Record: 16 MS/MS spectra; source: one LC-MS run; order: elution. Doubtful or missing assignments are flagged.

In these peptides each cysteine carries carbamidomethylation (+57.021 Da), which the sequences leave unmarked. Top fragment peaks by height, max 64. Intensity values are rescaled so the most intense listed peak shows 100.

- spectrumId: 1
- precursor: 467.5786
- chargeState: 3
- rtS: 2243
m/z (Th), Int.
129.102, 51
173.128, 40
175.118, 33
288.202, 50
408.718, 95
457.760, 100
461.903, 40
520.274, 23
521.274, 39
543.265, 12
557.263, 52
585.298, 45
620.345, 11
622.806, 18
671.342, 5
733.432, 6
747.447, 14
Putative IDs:
* RIEGEERNELR - 90%
Error: -2.0 ppm; Taxon: Pseudomonas putida; Order not shown by the fragments: I2-E5, E6-E9
Peak identities: 175.118: y1 | 288.202: y2 | 408.718: y6++ | 461.903: parent-NH3+++ | 557.263: b9++ | 585.298: b5 | 622.806: y10++

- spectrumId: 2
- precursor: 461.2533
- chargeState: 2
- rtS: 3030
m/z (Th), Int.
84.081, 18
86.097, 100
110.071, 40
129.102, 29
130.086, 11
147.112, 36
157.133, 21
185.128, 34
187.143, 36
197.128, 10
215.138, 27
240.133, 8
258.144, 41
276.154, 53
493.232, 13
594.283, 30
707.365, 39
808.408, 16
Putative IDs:
* ITLTSSGSR - 99%
Error: -0.7 ppm; Taxon: Pseudomonas putida; Order not shown by the fragments: S5-R9
Peak identities: 86.097: imm L/I | 187.143: a2 | 197.128: b2-H2O | 215.138: b2 | 493.232: y5 | 594.283: y6 | 707.365: y7 | 808.408: y8

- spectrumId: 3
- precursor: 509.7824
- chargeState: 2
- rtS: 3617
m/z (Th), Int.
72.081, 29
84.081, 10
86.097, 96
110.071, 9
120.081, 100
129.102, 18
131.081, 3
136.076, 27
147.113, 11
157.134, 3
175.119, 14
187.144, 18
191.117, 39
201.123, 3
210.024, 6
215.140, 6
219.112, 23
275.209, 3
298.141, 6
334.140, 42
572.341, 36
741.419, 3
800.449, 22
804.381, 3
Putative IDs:
* FADLPAEKK - 98%
Error: +0.7 ppm; Taxon: Pseudomonas putida; Order not shown by the fragments: F1-A2, P5-E7
Peak identities: 84.081: imm K-NH3 | 86.097: imm L/I | 120.081: imm F | 129.102: y1-H2O | 147.113: y1 | 191.117: a2 | 219.112: b2 | 275.209: y2 | 298.141: int PAE | 334.140: b3 | 572.341: y5 | 800.449: y7

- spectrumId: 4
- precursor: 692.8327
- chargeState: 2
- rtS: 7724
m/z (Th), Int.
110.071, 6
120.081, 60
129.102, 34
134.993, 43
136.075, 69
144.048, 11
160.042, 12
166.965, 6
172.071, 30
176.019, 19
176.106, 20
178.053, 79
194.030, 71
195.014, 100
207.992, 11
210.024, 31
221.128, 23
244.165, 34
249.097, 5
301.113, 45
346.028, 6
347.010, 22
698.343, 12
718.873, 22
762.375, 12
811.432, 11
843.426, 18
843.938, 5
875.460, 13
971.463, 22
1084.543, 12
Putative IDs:
* NGELCLYYQPK - 99%
Error: +1.1 ppm; Taxon: Pseudomonas putida; Order not shown by the fragments: N1-G2, Y7-Q9, P10-K11
Peak identities: 129.102: y1-H2O | 136.075: imm Y | 172.071: b2 | 244.165: y2 | 301.113: b3 | 698.343: y5 | 811.432: y6 | 971.463: y7 | 1084.543: y8

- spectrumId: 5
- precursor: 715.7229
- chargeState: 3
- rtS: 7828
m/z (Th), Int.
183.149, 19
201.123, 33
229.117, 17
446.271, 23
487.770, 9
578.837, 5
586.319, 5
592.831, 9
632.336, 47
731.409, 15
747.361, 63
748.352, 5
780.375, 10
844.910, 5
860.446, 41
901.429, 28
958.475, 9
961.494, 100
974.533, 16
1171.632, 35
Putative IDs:
* KFEAGVVKDPITIDADATVR - 90%
Error: -0.4 ppm; Taxon: Pseudomonas putida; Order not shown by the fragments: K1-V6, K8-D9, P10-I11, D14-D16, A17-R20
Peak identities: 201.123: int TV | 229.117: int ID | 446.271: y4 | 487.770: b9++ | 586.319: y11++ | 592.831: b11++ | 632.336: b6 | 731.409: b7 | 747.361: y7 | 860.446: y8 | 961.494: y9 | 974.533: b9 | 1171.632: y11

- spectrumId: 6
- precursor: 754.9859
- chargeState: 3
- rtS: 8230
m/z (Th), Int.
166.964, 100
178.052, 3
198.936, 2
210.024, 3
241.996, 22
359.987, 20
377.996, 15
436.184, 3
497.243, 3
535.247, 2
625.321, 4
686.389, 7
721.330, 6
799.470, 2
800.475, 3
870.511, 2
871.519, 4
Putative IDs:
* SGGFHFDYDEDSGKWVCEK - 60%
Peak identities: 436.184: y3 | 497.243: y8++ | 535.247: y4 | 721.330: y5

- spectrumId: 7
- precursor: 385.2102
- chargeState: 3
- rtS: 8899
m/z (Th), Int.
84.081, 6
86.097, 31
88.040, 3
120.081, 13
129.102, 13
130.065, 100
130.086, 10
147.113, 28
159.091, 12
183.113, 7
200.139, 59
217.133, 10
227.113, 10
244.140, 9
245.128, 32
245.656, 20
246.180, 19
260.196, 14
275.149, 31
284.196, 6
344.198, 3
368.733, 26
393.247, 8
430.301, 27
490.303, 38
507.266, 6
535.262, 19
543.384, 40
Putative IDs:
* SRFWSPFVK - 99%
Error: +0.7 ppm; Taxon: Pseudomonas putida; Order not shown by the fragments: S1-R2, F3-S5
Peak identities: 84.081: imm K-NH3 | 120.081: imm F | 129.102: y1-H2O | 130.086: y1-NH3 | 147.113: y1 | 159.091: imm W | 227.113: b2-NH3 | 244.140: b2 | 245.656: y4++ | 246.180: y2 | 344.198: int PFV | 393.247: y3 | 490.303: y4

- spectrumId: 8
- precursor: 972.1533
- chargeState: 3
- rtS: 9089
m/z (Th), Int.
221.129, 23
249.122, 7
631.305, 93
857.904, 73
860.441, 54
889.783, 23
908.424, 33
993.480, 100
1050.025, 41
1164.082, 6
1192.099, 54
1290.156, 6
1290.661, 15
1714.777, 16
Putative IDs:
* TFSPVGGGLIGITPGAQGNTNKTDPEETR - 90%
Error: -3.0 ppm; Taxon: Pseudomonas putida; Order not shown by the fragments: T1-F2, P4-V5, G6-L9, G11-I12, P14-D24, P25-R29
Peak identities: 221.129: a2 | 249.122: b2 | 631.305: y5 | 857.904: y16++ | 860.441: y26+++ | 908.424: y17++ | 993.480: y19++ | 1050.025: y20++ | 1192.099: y24++ | 1290.156: y26++ | 1290.661: y26++ isotope | 1714.777: y16

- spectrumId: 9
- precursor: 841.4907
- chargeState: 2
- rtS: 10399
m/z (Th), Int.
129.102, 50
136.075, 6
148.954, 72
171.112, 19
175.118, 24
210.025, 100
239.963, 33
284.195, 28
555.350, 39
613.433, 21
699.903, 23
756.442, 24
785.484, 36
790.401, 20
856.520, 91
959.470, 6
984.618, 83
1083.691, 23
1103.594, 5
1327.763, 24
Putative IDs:
* GILADEVKAGDIVIIR - 90%
Error: -6.3 ppm; Taxon: Pseudomonas putida; Order not shown by the fragments: G1-I2, D5-E6, G10-D11, I12-I15
Peak identities: 171.112: b2 | 175.118: y1 | 284.195: b3 | 613.433: y5 | 699.903: y13++ | 756.442: y14++ | 785.484: y7 | 856.520: y8 | 984.618: y9 | 1083.691: y10 | 1327.763: y12

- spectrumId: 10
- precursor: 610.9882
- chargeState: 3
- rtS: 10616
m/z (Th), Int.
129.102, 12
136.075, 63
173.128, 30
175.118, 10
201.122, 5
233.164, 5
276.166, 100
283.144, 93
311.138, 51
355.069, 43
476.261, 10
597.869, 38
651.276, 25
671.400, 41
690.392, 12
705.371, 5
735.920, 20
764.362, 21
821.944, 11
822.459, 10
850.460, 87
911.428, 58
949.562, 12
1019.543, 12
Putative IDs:
* MGGDEFTLLLQPRPTR - 90%
Error: -1.7 ppm; Taxon: Pseudomonas putida; Order not shown by the fragments: G3-D4, T7-P14
Peak identities: 175.118: y1 | 276.166: y2 | 597.869: y10++ | 671.400: y11++ | 735.920: y12++ | 821.944: y14++ | 850.460: y15++

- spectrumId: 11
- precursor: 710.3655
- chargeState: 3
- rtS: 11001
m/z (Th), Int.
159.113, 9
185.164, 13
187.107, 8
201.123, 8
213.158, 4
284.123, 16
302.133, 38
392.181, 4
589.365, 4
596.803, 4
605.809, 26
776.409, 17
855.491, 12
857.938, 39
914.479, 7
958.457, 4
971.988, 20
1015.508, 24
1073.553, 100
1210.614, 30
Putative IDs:
* VSDLYDLIHPNASDTLTVR - 90%
Error: -2.5 ppm; Taxon: Pseudomonas putida; Order not shown by the fragments: D6-I8, P10-D14, T15-R19
Peak identities: 159.113: a2 | 187.107: b2 | 201.123: int TV | 284.123: b3-H2O | 302.133: b3 | 392.181: int DLY | 589.365: y5 | 596.803: y11-H2O++ | 605.809: y11++ | 776.409: y14++ | 857.938: y15++ | 914.479: y16++ | 971.988: y17++ | 1015.508: y18++ | 1073.553: y10 | 1210.614: y11

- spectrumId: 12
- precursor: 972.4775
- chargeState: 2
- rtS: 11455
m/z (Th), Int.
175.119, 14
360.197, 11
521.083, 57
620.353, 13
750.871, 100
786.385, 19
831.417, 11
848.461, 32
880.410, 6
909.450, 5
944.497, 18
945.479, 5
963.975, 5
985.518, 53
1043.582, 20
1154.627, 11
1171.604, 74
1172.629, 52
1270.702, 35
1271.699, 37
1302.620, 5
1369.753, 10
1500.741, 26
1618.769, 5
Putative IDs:
* IAGSDPTMWHDIFLANR - 99%
Error: +2.3 ppm; Taxon: Pseudomonas putida; Order not shown by the fragments: I1-A2, G3-D5, P6-T7, D11-I12, F13-L14, A15-N16
Peak identities: 175.119: y1 | 360.197: y3 | 620.353: y5 | 750.871: y12++ | 848.461: y7 | 880.410: y15++ | 985.518: y8 | 1171.604: y9 | 1302.620: y10 | 1500.741: y12

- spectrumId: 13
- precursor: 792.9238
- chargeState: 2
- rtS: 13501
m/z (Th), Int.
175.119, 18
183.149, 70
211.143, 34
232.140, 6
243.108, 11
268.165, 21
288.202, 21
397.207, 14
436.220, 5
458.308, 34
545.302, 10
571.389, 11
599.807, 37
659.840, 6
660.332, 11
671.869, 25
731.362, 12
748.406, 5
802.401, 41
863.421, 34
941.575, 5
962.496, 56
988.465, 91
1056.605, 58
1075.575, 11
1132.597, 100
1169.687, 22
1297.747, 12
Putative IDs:
* AGNPLGLVDTMVELR - 99%
Error: -0.7 ppm; Taxon: Pseudomonas putida; Order not shown by the fragments: A1-N3, P4-L5, T10-E13
Peak identities: 175.119: y1 | 243.108: b3 | 268.165: int PLG | 288.202: y2 | 436.220: b5-NH3 | 671.869: y12++ | 731.362: y6-NH3 | 748.406: y6 | 863.421: y7 | 962.496: y8 | 1075.575: y9 | 1132.597: y10

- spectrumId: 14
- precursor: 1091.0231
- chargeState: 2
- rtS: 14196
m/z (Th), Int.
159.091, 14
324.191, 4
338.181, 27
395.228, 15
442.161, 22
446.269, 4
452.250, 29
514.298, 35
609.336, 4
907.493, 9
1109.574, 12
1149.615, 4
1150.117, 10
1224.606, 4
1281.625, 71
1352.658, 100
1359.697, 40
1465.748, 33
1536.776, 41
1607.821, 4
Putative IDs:
* GEWNSAAIAGDMAANLYGLTR - 99%
Error: -0.2 ppm; Taxon: Pseudomonas putida; Order not shown by the fragments: G1-S5, M12-A13, A14-L16, G18-R21
Peak identities: 159.091: imm W | 446.269: y4 | 609.336: y5 | 907.493: y8 | 1109.574: y10 | 1224.606: y11 | 1281.625: y12 | 1352.658: y13 | 1465.748: y14 | 1536.776: y15 | 1607.821: y16

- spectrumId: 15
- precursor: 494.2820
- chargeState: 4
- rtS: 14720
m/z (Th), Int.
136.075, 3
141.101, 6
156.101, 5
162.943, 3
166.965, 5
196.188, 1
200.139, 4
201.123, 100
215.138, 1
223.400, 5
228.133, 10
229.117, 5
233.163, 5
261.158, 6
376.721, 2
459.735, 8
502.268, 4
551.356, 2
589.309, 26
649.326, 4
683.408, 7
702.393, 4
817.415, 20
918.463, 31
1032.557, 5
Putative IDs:
* DIVKLNIFLTDLSHFAK - 90%
Error: +0.1 ppm; Taxon: Pseudomonas putida; Order not shown by the fragments: D1-I2, V3-N6, I7-L9, H14-K17
Peak identities: 200.139: y2-H2O | 201.123: a2 | 215.138: int LT | 228.133: int LN | 229.117: b2 | 233.163: int IF-CO | 261.158: int IF | 459.735: y8++ | 502.268: y4 | 551.356: b5-H2O | 589.309: y5 | 683.408: b6 | 702.393: y6 | 817.415: y7 | 918.463: y8

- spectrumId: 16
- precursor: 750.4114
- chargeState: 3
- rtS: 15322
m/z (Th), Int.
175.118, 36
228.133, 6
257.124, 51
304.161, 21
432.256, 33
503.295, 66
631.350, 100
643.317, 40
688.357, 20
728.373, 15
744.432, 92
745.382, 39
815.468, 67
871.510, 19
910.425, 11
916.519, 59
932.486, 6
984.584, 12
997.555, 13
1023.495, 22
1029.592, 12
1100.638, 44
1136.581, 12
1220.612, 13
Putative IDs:
* GAQVDDIVHTIALTAIQASVAR - 90%
Error: -2.3 ppm; Taxon: Pseudomonas putida; Order not shown by the fragments: G1-Q3, V4-I11, S19-A21
Peak identities: 175.118: y1 | 228.133: int QV | 257.124: b3 | 432.256: y4 | 503.295: y5 | 631.350: y6 | 744.432: y7 | 815.468: y8 | 916.519: y9 | 1029.592: y10 | 1100.638: y11 | 1220.612: b12

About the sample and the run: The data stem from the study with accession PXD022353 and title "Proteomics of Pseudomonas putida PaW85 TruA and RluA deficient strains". The sample comes from Pseudomonas putida KT2440. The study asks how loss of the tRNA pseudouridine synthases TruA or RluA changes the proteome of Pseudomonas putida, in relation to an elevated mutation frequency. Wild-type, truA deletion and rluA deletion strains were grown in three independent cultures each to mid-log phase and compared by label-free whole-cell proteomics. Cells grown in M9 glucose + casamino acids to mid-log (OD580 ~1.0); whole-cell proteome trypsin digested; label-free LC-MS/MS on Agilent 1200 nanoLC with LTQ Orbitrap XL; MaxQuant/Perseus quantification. Protease for the digest: trypsin. Mass spectrometer: LTQ Orbitrap XL.